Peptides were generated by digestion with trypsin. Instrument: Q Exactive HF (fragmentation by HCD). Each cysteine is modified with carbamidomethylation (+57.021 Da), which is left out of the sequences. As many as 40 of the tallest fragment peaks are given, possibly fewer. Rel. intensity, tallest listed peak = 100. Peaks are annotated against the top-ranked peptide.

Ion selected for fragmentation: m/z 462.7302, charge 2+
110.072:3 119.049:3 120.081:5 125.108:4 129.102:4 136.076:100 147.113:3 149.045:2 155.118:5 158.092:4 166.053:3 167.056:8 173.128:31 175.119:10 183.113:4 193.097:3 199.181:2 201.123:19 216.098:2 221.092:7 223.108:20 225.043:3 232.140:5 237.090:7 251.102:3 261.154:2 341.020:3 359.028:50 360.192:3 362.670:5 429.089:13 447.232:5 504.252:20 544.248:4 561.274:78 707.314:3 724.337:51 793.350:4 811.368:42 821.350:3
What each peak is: 136.076: Imm-Y; 158.092: y1-NH3; 173.128: a2; 175.119: y1; 183.113: b2-H2O; 193.097: int(YG-CO); 201.123: b2; 216.098: int(SQ); 221.092: int(YG); 223.108: int(SY-CO); 232.140: y2; 251.102: int(SY); 362.670: y7²⁺; 447.232: y4; 504.252: y5; 544.248: y6-NH3; 561.274: y6; 707.314: y7-NH3; 724.337: y7; 811.368: y8
Top candidate: LSYGGSQGR
Assignment confidence: very high, 99%
Precursor error: -0.3 ppm | Explained intensity: 76% | Bond coverage: 7 of 8 | Observed mass: 923.446 Da